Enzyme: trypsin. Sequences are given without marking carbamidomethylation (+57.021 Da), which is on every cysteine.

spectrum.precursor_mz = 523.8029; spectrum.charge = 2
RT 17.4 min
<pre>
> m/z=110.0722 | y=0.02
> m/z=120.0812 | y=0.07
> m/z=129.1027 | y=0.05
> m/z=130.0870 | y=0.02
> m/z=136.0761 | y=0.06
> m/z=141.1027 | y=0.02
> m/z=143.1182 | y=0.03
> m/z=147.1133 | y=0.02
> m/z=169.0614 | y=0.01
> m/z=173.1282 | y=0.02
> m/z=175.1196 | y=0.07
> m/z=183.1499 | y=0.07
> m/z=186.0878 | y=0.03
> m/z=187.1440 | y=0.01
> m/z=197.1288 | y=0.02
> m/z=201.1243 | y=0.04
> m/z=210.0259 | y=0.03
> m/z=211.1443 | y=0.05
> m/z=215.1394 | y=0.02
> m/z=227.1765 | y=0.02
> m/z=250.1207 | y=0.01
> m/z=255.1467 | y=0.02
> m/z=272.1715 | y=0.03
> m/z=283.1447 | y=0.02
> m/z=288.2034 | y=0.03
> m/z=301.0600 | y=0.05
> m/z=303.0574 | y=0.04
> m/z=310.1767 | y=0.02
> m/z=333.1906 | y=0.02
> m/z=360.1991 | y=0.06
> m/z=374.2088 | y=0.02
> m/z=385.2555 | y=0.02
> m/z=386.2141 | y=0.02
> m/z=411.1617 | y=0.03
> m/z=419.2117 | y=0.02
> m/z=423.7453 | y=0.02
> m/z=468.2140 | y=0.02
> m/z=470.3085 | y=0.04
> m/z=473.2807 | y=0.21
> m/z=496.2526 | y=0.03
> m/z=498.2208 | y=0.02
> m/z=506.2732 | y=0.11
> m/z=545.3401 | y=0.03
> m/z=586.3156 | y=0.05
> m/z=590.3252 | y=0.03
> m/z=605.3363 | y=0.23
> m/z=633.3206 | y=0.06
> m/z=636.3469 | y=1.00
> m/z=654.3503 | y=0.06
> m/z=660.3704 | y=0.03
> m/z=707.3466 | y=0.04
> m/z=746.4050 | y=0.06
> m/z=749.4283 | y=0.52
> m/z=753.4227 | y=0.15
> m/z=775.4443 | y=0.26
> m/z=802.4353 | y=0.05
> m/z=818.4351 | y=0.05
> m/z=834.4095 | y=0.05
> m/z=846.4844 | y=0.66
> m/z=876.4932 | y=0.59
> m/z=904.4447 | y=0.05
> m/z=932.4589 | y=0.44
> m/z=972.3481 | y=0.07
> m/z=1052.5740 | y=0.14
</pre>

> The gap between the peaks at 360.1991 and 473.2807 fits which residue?
The gap comes to 113.0816. The residue that fits is leucine or isoleucine (L/I), residue mass 113.0841.

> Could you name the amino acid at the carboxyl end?
R (arginine).

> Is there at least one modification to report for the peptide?
The answer is no.

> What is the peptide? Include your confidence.
ISPLYLGQR
Match probability: 99%

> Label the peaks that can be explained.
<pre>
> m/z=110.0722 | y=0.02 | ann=n/a
> m/z=120.0812 | y=0.07 | ann=n/a
> m/z=129.1027 | y=0.05 | ann=n/a
> m/z=130.0870 | y=0.02 | ann=n/a
> m/z=136.0761 | y=0.06 | ann=Imm-Y
> m/z=141.1027 | y=0.02 | ann=n/a
> m/z=143.1182 | y=0.03 | ann=n/a
> m/z=147.1133 | y=0.02 | ann=n/a
> m/z=169.0614 | y=0.01 | ann=n/a
> m/z=173.1282 | y=0.02 | ann=a2
> m/z=175.1196 | y=0.07 | ann=y1
> m/z=183.1499 | y=0.07 | ann=int PL-28
> m/z=186.0878 | y=0.03 | ann=int GQ
> m/z=187.1440 | y=0.01 | ann=n/a
> m/z=197.1288 | y=0.02 | ann=n/a
> m/z=201.1243 | y=0.04 | ann=b2
> m/z=210.0259 | y=0.03 | ann=n/a
> m/z=211.1443 | y=0.05 | ann=int PL
> m/z=215.1394 | y=0.02 | ann=n/a
> m/z=227.1765 | y=0.02 | ann=n/a
> m/z=250.1207 | y=0.01 | ann=n/a
> m/z=255.1467 | y=0.02 | ann=n/a
> m/z=272.1715 | y=0.03 | ann=n/a
> m/z=283.1447 | y=0.02 | ann=n/a
> m/z=288.2034 | y=0.03 | ann=n/a
> m/z=301.0600 | y=0.05 | ann=n/a
> m/z=303.0574 | y=0.04 | ann=n/a
> m/z=310.1767 | y=0.02 | ann=n/a
> m/z=333.1906 | y=0.02 | ann=n/a
> m/z=360.1991 | y=0.06 | ann=y3
> m/z=374.2088 | y=0.02 | ann=int PLY
> m/z=385.2555 | y=0.02 | ann=n/a
> m/z=386.2141 | y=0.02 | ann=n/a
> m/z=411.1617 | y=0.03 | ann=n/a
> m/z=419.2117 | y=0.02 | ann=n/a
> m/z=423.7453 | y=0.02 | ann=y7^2
> m/z=468.2140 | y=0.02 | ann=n/a
> m/z=470.3085 | y=0.04 | ann=n/a
> m/z=473.2807 | y=0.21 | ann=y4
> m/z=496.2526 | y=0.03 | ann=n/a
> m/z=498.2208 | y=0.02 | ann=n/a
> m/z=506.2732 | y=0.11 | ann=n/a
> m/z=545.3401 | y=0.03 | ann=n/a
> m/z=586.3156 | y=0.05 | ann=n/a
> m/z=590.3252 | y=0.03 | ann=n/a
> m/z=605.3363 | y=0.23 | ann=n/a
> m/z=633.3206 | y=0.06 | ann=n/a
> m/z=636.3469 | y=1.00 | ann=y5
> m/z=654.3503 | y=0.06 | ann=n/a
> m/z=660.3704 | y=0.03 | ann=n/a
> m/z=707.3466 | y=0.04 | ann=n/a
> m/z=746.4050 | y=0.06 | ann=n/a
> m/z=749.4283 | y=0.52 | ann=y6
> m/z=753.4227 | y=0.15 | ann=n/a
> m/z=775.4443 | y=0.26 | ann=n/a
> m/z=802.4353 | y=0.05 | ann=n/a
> m/z=818.4351 | y=0.05 | ann=n/a
> m/z=834.4095 | y=0.05 | ann=n/a
> m/z=846.4844 | y=0.66 | ann=y7
> m/z=876.4932 | y=0.59 | ann=n/a
> m/z=904.4447 | y=0.05 | ann=n/a
> m/z=932.4589 | y=0.44 | ann=n/a
> m/z=972.3481 | y=0.07 | ann=n/a
> m/z=1052.5740 | y=0.14 | ann=n/a
</pre>